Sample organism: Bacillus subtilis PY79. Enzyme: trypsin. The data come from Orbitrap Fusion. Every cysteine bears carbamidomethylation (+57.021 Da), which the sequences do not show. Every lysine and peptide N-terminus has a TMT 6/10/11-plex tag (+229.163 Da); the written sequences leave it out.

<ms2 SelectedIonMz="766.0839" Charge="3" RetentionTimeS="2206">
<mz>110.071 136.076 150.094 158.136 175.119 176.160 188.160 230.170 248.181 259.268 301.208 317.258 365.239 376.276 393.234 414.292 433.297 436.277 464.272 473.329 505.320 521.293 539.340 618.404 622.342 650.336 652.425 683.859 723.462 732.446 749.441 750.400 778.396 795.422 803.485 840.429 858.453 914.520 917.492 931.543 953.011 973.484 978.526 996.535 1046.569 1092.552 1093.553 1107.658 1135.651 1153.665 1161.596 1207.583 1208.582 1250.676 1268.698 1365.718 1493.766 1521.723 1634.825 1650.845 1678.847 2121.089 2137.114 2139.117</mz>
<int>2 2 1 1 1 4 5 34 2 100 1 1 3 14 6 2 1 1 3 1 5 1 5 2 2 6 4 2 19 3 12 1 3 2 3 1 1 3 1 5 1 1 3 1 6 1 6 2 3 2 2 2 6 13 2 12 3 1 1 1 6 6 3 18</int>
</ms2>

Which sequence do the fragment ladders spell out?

Precursor neutral mass is 2295.230 Da (m/z 766.0839, charge state 3+).

y ions: C-terminus first, starting mass water plus a proton (19.018):
y1 376.276: +357.258 = K(+229.16)
y2 505.320: +129.044 = E
y3 618.404: +113.084 = L/I
y4 732.446: +114.042 = N
y5 803.485: +71.039 = A
y6 931.543: +128.058 = Q
y7 1046.569: +115.026 = D
y8 1161.596: +115.027 = D
Step from the last y ion to MH+: 1134.64 = an open gap

From the N-terminus, the b series, with one proton (1.007) as its origin:
b1 393.234: +392.227 = Y with the terminal +229.16
b2 464.272: +71.038 = A
b3 521.293: +57.021 = G
b4 650.336: +129.043 = E
b5 778.396: +128.060 = Q
b6 1135.651: +357.255 = K(+229.16)
b7 1250.676: +115.025 = D
b8 1365.718: +115.042 = D
b9 1493.766: +128.048 = Q
b11 1678.847: +185.081 = a gap that fits A + N, or G + Q (order open)
MH+ less water exceeds the last b ion by 599.38, corresponding to an open gap

So the match is YAGEQKDDQANIEK, and its mass works out to 2295.232 Da. These steps cannot tell L from I.

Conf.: secure
Peak annotations: 376.28 is y1, 505.32 is y2, 618.40 is y3, 732.45 is y4, 803.49 is y5, 931.54 is y6, 1046.57 is y7, 1161.60 is y8, 393.23 is b1, 464.27 is b2, 521.29 is b3, 650.34 is b4, 778.40 is b5, 1135.65 is b6, 1250.68 is b7, 1365.72 is b8, 1493.77 is b9, 1678.85 is b11, 914.52 is y6-NH3, 365.24 is a1, 436.28 is a2, 622.34 is a4, 750.40 is a5, 1107.66 is a6, 1650.85 is a11, 136.08 is imm(Y), 230.17 is cleaved tag